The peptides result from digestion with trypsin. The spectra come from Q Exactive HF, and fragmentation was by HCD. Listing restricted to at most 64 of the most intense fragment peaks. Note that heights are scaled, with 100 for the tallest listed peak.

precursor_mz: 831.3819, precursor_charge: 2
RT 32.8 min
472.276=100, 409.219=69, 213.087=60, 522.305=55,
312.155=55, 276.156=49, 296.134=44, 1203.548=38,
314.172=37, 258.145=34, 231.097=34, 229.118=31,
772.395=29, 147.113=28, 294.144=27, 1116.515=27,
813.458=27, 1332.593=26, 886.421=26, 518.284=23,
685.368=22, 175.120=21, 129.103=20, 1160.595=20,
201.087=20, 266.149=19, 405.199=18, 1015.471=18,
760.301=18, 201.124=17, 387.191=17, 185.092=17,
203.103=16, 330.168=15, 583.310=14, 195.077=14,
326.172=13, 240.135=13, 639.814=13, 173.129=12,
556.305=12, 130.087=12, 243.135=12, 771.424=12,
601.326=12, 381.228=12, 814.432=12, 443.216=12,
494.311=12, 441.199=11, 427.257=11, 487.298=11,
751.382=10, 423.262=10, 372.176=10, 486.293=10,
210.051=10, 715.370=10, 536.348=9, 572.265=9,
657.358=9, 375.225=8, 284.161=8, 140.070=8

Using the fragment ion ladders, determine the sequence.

Taking the precursor at m/z 831.3819 with its charge of 2+, we get a neutral mass of 1660.749 Da.

The y-ion series, read from the C-terminus, with a start of 19.018 (water plus a proton):
y1 147.113: +128.095 = K
y2 276.156: +129.043 = E
y3 375.225: +99.069 = V
y4 472.276: +97.051 = P
y5 601.326: +129.050 = E
y6 715.370: +114.044 = N
y7 772.395: +57.025 = G
y8 886.421: +114.026 = N
y9 1015.471: +129.050 = E
y10 1116.515: +101.044 = T
y11 1203.548: +87.033 = S
y12 1332.593: +129.045 = E
From the last y ion up to MH+: 329.16 = residues not identified by this step

b series, read from the N-terminus, beginning at a proton (1.007):
b2 231.097: +230.090 = tentatively E + T, or M + V, order unknown
b3 330.168: +99.071 = V

Sequence with mass gaps: [gap 230.090]VESTENGNEPVEK.

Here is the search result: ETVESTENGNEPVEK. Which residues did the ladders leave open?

The gap of 230.090 is ET, calculated 230.090.
Calculated mass 1660.743 Da; observed 1660.749 Da.

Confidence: high
Fragment ions:
ion	m/z
y4	472.276
b2-H2O	213.087
b3-H2O	312.155
y2	276.156
y11	1203.548
y2-H2O	258.145
b2	231.097
VE internal	229.118
y7	772.395
y1	147.113
y10	1116.515
y12	1332.593
y8	886.421
y1-H2O	129.103
y9	1015.471
TV internal	201.124
a2	203.103
b3	330.168
y5-H2O	583.310
EPV internal	326.172
TV-CO internal	173.129
y1-NH3	130.087
y5	601.326
b4-H2O	441.199
y6	715.370
y3	375.225